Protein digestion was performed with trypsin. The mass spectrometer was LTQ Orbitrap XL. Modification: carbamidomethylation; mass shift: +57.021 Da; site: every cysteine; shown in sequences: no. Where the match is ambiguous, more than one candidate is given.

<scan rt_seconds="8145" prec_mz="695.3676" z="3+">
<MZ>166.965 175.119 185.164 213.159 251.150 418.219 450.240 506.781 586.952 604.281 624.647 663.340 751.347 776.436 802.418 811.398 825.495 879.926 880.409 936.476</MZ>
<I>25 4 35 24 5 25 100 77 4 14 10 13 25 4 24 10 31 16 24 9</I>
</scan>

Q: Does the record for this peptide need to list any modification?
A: Nope.

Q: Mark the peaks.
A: 175.119: y1 +R | 418.219: y3 +GW | 604.281: y5 +AD | 751.347: y6 +F | 880.409: y7 +E | 811.398: y13^2 | 879.926: y14^2 +H | 586.952: y14^3 | 936.476: y15^2 +L | 624.647: y15^3 | 213.159: b2 +IV | 776.436: b13^2 | 185.164: a2

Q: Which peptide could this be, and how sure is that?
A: IVLHLKKDEQEFADGWR
Probability: 0.99